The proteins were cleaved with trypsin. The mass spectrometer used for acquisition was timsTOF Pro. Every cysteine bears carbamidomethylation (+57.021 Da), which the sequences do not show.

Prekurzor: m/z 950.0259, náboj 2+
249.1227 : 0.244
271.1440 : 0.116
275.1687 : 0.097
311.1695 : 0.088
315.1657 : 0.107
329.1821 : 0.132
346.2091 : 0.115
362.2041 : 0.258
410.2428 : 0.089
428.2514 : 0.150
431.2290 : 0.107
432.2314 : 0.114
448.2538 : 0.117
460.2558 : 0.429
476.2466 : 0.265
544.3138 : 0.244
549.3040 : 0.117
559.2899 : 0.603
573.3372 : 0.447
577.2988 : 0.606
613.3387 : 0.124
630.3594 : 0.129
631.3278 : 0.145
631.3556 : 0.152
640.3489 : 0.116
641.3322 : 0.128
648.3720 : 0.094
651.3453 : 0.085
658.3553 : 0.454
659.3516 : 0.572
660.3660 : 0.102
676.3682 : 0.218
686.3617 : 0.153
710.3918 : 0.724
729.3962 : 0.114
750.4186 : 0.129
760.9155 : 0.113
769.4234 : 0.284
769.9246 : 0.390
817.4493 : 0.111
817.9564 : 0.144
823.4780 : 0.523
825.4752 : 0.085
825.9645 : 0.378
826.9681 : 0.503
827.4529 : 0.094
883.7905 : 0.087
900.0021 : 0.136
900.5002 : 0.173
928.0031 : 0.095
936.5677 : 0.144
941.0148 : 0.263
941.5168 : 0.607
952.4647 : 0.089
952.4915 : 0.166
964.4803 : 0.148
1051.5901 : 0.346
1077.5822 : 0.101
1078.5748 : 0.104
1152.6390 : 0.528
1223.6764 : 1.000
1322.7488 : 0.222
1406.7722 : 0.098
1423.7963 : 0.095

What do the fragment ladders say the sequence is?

The precursor has m/z 950.0259 and charge 2+, which gives a neutral mass of 1898.037 Da.

y series from the C-terminal end, starting value H2O + H+ (19.018):
y2 275.1687: +256.1509 = possibly K + Q
y3 346.2091: +71.0404 = A
y4 460.2558: +114.0467 = N
y5 573.3372: +113.0814 = L/I
y6 710.3918: +137.0546 = H
y7 823.4780: +113.0862 = L/I
y8 936.5677: +113.0897 = L/I
y9 1051.5901: +115.0224 = D
y10 1152.6390: +101.0489 = T
y11 1223.6764: +71.0374 = A
y12 1322.7488: +99.0724 = V
y13 1423.7963: +101.0475 = T
Remainder from the last y ion to MH+: 475.25 = an unassigned stretch

The b series is read from the N-terminus and starts from a proton (1.007):
b2 249.1227: +248.1154 = possibly F + T
b3 362.2041: +113.0814 = L/I
b4 476.2466: +114.0425 = N
b5 577.2988: +101.0522 = T
b6 676.3682: +99.0694 = V

Partial sequence: [gap 248.1154]LNTVATDLLHLNA[gap 256.1509]. Each L may be isoleucine.

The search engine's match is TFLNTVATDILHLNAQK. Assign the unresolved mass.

- TF: calculated 248.116, observed 248.1154
- QK: calculated 256.154, observed 256.1509
Calculated mass 1898.026 Da; observed 1898.037 Da.

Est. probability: 99%
Annotation: 275.1687 -> y2 +QK | 346.2091 -> y3 +A | 460.2558 -> y4 +N | 573.3372 -> y5 +L | 710.3918 -> y6 +H | 823.4780 -> y7 +L | 936.5677 -> y8 +I | 1051.5901 -> y9 +D | 1152.6390 -> y10 +T | 1223.6764 -> y11 +A | 1322.7488 -> y12 +V | 1423.7963 -> y13 +T | 769.4234 -> y14 2+ +N | 825.9645 -> y15 2+ +L | 249.1227 -> b2 +TF | 362.2041 -> b3 +L | 476.2466 -> b4 +N | 577.2988 -> b5 +T | 676.3682 -> b6 +V | 329.1821 -> y3-NH3 | 1406.7722 -> y13-NH3 | 760.9155 -> y14-NH3 2+ | 817.4493 -> y15-NH3 2+ | 559.2899 -> b5-H2O | 658.3553 -> b6-H2O | 659.3516 -> b6-NH3 | 729.3962 -> b7-H2O | 448.2538 -> a4 | 549.3040 -> a5 | 648.3720 -> a6 | 941.0148 -> p-H2O 2+ | 941.5168 -> p-NH3 2+ | 315.1657 -> int NTV | 428.2514 -> int LNTV | 769.9246 -> y14 2+ isotope | 817.9564 -> y15-NH3 2+ isotope